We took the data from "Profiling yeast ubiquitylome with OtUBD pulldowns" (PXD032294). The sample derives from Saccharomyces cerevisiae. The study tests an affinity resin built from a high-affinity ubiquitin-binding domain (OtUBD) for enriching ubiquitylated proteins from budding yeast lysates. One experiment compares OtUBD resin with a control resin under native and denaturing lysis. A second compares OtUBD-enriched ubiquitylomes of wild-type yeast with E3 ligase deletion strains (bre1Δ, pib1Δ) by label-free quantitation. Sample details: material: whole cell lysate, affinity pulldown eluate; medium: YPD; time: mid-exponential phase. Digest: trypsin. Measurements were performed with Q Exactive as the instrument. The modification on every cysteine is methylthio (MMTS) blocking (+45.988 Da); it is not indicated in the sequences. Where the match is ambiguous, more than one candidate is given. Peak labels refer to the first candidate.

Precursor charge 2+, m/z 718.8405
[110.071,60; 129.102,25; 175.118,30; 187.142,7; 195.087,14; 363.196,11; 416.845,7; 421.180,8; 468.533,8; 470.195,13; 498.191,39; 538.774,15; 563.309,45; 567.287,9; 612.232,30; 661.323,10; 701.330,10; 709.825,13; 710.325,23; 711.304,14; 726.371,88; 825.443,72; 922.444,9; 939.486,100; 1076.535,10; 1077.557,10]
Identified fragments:
110.071	imm(H)
175.118	y1
195.087	GH internal
363.196	y3
470.195	a5
498.191	b5
538.774	y9 2+
563.309	y5
567.287	y10 2+
612.232	b6
661.323	y12 2+
709.825	p-H2O 2+
710.325	p-NH3 2+
711.304	b7
726.371	y6
825.443	y7
922.444	y8-NH3
939.486	y8
1076.535	y9
Top candidate: DSTGHNVYSITSR
Estimated confidence: 0.99
Chemical formula: C59H93N19O23 | Theoretical neutral mass: 1435.6692 Da | Precursor error: -1.9 ppm | Share of listed intensity explained: 89% | Source protein: Palmitoyltransferase AKR1 (AKR1, P39010) | Protein positions: 688-700 | Neutral mass: 1435.666 Da | Residues whose order the peaks leave open: S2-T3, S9-I10, T11-S12